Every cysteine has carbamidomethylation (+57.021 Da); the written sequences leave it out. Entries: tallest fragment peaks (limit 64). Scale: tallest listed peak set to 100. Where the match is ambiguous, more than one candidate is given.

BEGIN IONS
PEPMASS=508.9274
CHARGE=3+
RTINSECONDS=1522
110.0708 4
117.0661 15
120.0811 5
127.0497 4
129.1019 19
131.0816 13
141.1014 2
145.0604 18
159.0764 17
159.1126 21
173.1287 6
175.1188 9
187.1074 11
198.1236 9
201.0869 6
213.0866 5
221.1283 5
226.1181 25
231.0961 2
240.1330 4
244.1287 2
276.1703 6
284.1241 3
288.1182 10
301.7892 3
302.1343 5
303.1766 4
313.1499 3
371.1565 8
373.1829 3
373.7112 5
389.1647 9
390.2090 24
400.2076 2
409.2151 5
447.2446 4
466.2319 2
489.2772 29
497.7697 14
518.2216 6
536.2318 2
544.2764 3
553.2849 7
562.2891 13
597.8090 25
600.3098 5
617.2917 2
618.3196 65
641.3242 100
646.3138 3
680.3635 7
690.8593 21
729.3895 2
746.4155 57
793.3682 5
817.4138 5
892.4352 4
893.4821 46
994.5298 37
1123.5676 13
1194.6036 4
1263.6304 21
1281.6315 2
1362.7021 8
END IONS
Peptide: GSVSAETFKEVSQR [almost certain, 99%]
Molecular formula: C64H105N19O24
Calculated monoisotopic mass: 1523.7580 Da
Share of listed intensity explained: 87%
Cleavages seen: 12 of 13
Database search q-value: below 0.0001
From protein: 60S ribosomal protein L27 (SMACR_02509, A0A8S8ZN93)
Protein positions: 93-106
Protein's organism: Sordaria macrospora
Explained peaks: 641.32 [y(11)^2], 618.32 [y(5)], 746.42 [y(6)], 893.48 [y(7)], 994.53 [y(8)], 489.28 [y(4)], 226.12 [b(3)-18], 597.81 [y(10)^2], 390.21 [y(3)], 159.11 [SV-28 internal], 1263.63 [y(11)-18], 690.86 [y(12)^2], 145.06 [b(2)], 159.08 [SA internal], 117.07 [a(2)], 497.77 [y(8)^2], 131.08 [SA-28 internal], 1123.57 [y(9)], 562.29 [y(9)^2], 187.11 [SV internal], 288.12 [SAE internal], 175.12 [y(1)], 389.16 [SAET internal], 1362.70 [y(12)-18], 553.28 [y(9)-18^2], 201.09 [AE internal], 276.17 [FK internal], 373.71 [y(6)^2], 302.13 [AET internal], 213.09 [ET-18 internal], 600.31 [y(5)-18], 120.08 [F immonium], 1194.60 [y(10)], 303.18 [y(2)], 447.24 [y(7)^2], 127.05 [b(2)-18], 284.12 [AET-18 internal], 373.18 [y(3)-17], 313.15 [b(4)-18], 244.13 [b(3)], 1281.63 [y(11)], 231.10 [ET internal], 729.39 [y(6)-17]

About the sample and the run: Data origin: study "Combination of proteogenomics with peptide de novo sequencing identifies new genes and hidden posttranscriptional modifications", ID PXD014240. Source organism: Sordaria macrospora. Conditions of this sample: strain: R19027 (wild type); genotype: wild type; genome: PRJNA391581; material: mycelium; time: 7 days; medium: BMM liquid medium; method: trypsin digestion, pH 8. Cleaved with trypsin.